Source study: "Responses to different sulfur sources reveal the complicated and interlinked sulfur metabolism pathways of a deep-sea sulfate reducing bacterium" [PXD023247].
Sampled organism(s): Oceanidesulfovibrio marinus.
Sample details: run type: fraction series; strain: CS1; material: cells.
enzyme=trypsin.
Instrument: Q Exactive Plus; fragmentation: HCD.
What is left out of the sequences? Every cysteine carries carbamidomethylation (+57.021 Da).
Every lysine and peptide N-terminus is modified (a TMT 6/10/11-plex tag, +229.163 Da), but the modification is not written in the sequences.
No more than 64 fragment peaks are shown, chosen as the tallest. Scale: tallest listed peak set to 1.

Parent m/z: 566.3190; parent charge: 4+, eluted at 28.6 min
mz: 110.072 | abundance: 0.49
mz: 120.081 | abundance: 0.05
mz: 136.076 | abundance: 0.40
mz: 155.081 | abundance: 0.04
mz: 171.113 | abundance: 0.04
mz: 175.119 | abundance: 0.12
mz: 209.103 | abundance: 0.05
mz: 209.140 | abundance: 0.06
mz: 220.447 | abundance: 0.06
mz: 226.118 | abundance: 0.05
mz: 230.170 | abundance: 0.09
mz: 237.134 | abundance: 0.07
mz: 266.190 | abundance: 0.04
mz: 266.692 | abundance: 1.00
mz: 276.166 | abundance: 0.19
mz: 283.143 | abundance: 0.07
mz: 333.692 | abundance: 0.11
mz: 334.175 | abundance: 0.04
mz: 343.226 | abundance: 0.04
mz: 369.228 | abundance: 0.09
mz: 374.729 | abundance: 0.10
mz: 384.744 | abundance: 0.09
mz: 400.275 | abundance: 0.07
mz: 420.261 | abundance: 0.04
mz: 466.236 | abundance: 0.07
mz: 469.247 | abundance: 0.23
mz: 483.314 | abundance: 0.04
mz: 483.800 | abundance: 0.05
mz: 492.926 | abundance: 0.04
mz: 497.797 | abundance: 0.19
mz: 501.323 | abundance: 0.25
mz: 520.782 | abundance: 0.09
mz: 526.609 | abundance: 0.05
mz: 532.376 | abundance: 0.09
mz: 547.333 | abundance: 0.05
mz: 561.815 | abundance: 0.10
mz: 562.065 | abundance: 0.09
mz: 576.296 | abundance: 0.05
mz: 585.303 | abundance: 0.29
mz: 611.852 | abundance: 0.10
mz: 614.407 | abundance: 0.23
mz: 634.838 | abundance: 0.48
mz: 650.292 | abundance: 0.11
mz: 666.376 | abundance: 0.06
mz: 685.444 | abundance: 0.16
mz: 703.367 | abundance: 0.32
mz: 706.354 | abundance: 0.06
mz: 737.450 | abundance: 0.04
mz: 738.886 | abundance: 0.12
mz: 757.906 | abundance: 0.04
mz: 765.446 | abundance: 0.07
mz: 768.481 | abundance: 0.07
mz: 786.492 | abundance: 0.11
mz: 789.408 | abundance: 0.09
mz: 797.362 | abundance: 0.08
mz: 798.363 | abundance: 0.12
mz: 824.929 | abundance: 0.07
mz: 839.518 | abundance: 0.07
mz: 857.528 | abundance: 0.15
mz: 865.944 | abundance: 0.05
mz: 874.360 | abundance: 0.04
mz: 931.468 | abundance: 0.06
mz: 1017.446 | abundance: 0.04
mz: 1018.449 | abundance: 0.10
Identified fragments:
266.692  y2^2
110.072  immonium H
634.838  y8^2
136.076  immonium Y
703.367  y9^2
585.303  y7^2
501.323  b3
614.407  b4
469.247  y9^3
497.797  b8^2
685.444  b5
857.528  b7
738.886  y10^2
175.119  y1
786.492  b6
561.815  p-18^4
611.852  b10^2
374.729  y4^2
789.408  y11^2
520.782  y6^2
532.376  y2
562.065  p-17^4
230.170  cleaved tag
839.518  b7-18
237.134  int HV
768.481  b6-18
824.929  y12^2
400.275  b2
209.140  int HV-28
547.333  b9^2
576.296  y7-18^2
865.944  b14^2
526.609  y11^3
209.103  int AH
483.314  b3-18
757.906  b12^2
492.926  y10^3
Possible identities: {"GITIATAHVEYETDKR": "near certain, 99%"}
Modifications: only the fixed ones | Chemical formula: C94[13C]8H166N24[15N]2O31 | Calculated mass: 2261.2421 Da | Mass error: +2.1 ppm | From protein: Elongation factor Tu (tuf, A0ABX6NCX7) | Species: Oceanidesulfovibrio marinus | Residues whose order the peaks leave open: G1-I2, Y11-E12, T13-D14